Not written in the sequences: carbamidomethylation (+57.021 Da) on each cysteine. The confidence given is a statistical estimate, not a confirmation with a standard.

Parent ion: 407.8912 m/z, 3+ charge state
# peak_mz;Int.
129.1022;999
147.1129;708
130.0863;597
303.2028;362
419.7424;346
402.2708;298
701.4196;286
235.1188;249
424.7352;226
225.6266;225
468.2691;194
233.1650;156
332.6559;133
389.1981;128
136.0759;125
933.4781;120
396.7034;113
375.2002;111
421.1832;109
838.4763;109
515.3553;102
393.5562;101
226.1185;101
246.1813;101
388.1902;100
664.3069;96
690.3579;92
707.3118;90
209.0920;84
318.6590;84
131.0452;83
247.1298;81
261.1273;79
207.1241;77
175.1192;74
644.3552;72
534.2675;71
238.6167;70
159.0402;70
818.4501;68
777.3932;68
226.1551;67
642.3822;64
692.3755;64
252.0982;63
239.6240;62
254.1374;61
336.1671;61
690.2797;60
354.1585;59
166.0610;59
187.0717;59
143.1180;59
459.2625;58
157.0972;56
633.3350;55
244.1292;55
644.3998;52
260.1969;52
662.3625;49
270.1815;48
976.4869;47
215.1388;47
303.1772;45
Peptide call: (+43.01)-DKPHGEIVGVK
Probability: 0.99
Modified residues: carbamylation on the N-terminus | Chemical formula: C53H88N16O17 | Calculated monoisotopic mass: 1220.6513 Da | Intensity explained: 63% | Protein: Sterile alpha motif domain-containing protein 9-like (SAMD9L, Q8IVG5) | Order not shown by the fragments: none
Peak identities: y1 +K 147.1129, y2 +V 246.1813, y3 +G 303.2028, y4 +V 402.2708, y5 +I 515.3553, y6 +E 644.3998, y7 +G 701.4196, y8 +H 838.4763, y8(2+) 419.7424, y9(2+) +P 468.2691, b1 +(+43.01)-D 159.0402, b4(2+) +KPH 261.1273, b6 +GE 707.3118, b6(2+) 354.1585, b9 +IVG 976.4869, y1-H2O 129.1022, y1-NH3 130.0863, y9-H2O(2+) 459.2625, b6-NH3 690.2797, a1 131.0452, internal VG 157.0972, internal GE 187.0717, internal PH-CO 207.1241, internal KP 226.1551, internal PH 235.1188, internal IVG 270.1815, internal PHGE 421.1832, internal PHGEI 534.2675, internal PHGEIV 633.3350

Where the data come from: Sample organism: Homo sapiens. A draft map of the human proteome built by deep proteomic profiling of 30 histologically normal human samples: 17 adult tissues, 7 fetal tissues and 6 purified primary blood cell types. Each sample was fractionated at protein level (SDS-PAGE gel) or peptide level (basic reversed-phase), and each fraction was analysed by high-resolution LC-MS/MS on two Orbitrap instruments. The enzyme used for digestion was trypsin. MS2 fragmentation method: HCD.